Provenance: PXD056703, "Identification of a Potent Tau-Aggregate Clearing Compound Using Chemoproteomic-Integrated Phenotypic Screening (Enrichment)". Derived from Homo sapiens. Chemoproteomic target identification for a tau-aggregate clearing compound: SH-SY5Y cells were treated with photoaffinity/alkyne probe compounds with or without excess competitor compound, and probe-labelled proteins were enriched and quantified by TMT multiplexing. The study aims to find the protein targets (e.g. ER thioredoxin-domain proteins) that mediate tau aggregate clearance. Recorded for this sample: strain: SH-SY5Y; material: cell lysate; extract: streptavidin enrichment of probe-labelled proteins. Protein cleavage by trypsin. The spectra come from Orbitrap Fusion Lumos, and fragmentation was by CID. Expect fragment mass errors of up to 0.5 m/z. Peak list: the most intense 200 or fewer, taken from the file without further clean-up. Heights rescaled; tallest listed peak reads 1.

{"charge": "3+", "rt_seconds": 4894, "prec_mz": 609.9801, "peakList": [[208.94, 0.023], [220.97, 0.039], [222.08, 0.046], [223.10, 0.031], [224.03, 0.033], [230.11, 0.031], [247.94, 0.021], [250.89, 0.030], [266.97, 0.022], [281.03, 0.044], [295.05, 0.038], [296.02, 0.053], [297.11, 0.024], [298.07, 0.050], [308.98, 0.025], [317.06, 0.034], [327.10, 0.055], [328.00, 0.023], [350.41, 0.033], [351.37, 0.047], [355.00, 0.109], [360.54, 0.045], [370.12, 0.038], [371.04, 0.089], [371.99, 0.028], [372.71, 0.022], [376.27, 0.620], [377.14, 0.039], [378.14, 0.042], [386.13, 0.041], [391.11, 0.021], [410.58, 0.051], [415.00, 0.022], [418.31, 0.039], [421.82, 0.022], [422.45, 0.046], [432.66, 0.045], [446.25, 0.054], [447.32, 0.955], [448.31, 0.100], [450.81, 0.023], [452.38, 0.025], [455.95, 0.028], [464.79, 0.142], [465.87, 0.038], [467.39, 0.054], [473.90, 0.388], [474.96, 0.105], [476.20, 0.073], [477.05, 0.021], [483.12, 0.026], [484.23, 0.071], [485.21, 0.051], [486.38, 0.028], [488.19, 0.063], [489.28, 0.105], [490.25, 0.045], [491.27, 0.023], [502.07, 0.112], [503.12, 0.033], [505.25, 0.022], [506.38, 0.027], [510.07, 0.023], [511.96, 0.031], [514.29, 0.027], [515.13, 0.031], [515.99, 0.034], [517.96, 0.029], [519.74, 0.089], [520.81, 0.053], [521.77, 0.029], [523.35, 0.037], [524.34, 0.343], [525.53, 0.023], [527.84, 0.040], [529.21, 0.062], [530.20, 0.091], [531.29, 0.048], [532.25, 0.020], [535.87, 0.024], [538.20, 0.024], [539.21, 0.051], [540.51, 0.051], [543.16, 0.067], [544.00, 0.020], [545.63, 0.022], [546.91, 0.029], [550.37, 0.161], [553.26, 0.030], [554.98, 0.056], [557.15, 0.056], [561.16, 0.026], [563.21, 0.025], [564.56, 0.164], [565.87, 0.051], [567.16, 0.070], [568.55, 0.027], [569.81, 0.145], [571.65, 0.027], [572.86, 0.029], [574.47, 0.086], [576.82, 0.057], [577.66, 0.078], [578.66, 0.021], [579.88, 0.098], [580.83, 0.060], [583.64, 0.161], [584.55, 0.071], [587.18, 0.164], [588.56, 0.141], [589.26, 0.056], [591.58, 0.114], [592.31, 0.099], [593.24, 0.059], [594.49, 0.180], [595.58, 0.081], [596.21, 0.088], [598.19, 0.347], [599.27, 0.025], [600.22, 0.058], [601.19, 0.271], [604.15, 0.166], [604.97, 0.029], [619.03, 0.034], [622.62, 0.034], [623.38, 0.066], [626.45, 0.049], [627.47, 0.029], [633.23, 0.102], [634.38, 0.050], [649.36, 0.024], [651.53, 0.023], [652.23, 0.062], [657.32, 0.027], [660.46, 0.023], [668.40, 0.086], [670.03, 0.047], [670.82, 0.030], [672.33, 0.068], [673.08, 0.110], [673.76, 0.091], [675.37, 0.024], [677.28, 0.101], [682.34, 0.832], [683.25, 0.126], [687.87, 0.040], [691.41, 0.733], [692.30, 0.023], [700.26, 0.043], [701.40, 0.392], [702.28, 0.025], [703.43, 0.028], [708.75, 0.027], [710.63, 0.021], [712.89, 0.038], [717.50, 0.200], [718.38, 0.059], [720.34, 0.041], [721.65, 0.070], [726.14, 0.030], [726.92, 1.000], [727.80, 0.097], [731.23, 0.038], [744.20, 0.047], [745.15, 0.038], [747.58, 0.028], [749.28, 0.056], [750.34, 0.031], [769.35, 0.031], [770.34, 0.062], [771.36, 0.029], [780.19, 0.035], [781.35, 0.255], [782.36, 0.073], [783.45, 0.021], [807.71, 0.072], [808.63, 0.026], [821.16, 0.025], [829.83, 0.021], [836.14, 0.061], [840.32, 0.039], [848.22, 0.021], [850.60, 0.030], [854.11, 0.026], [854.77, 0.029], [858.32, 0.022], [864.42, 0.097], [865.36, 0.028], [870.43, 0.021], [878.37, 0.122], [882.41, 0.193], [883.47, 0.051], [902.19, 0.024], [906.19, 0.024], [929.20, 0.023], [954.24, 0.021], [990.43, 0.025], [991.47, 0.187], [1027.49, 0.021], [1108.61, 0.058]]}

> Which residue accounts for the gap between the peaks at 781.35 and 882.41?
The spacing comes out at 101.06. That corresponds to threonine (T), residue mass 101.05.

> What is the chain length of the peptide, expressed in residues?
13 residues in total.

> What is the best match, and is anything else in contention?
HC(+57.02)QLLETPESWAK(+229.16) [0.99]

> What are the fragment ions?
298.07 → b2
376.27 → y1
377.14 → y1 M+1
447.32 → y2
448.31 → y2 M+1
473.90 → y6++
524.34 → y7++
539.21 → b4
598.19 → b10++
604.15 → prec-H2O+++
633.23 → y3
682.34 → b11-H2O++
691.41 → b11++
726.92 → b12++
781.35 → b6
782.36 → b6 M+1
864.42 → b7-H2O
865.36 → b7-H2O M+1
882.41 → b7
883.47 → b7 M+1

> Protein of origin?
Nuclear pore complex protein Nup98-Nup96 (NUP98, P52948), residues 1589 to 1601.

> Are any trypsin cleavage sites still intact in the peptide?
No site was missed.